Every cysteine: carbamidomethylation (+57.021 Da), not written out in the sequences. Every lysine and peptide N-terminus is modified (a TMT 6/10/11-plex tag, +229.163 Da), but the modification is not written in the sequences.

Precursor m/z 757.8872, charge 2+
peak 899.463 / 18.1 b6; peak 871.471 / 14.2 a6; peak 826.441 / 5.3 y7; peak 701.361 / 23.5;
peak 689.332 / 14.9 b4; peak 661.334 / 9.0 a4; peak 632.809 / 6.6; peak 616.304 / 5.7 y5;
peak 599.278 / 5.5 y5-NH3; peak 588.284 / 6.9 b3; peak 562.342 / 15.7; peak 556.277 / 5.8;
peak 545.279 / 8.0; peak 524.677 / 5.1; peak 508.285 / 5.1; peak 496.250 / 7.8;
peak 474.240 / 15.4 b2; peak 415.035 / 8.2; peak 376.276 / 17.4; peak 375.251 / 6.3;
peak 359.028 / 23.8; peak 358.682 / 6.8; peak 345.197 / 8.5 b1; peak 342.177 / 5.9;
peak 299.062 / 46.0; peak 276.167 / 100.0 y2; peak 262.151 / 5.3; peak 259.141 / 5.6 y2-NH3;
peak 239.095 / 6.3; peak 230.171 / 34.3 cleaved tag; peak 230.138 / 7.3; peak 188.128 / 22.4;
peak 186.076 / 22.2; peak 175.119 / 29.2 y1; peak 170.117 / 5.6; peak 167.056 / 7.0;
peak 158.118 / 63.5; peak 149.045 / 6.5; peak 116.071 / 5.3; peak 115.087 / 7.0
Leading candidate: DENTPIPQDTR 0.99
PTMs: only the fixed ones | Calculated monoisotopic mass: 1513.7575 Da | Error: +1.5 ppm | From protein: DIS3-like exonuclease 2 (Dis3l2, Q8CI75) | Residues: 210-220 | Measured neutral mass: 1513.760 Da | Residues whose order the peaks leave open: P5-I6, P7-D9

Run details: The sample comes from Mus musculus. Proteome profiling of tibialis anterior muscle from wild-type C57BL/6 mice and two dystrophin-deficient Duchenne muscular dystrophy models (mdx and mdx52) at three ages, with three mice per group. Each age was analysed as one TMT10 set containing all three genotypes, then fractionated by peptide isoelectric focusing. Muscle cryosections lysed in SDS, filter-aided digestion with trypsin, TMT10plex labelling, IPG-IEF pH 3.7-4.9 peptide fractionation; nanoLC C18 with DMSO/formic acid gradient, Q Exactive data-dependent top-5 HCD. Recorded for this sample: strain: C57BL/6 background; material: tibialis anterior muscle; health: mixed: healthy and Duchenne muscular dystrophy models; multiplexed genotypes: wild type, mdx, mdx52 (3 mice each); fraction: IEF fraction 08. Digestion protease: trypsin. MS2 spectra: HCD, acquired on Q Exactive.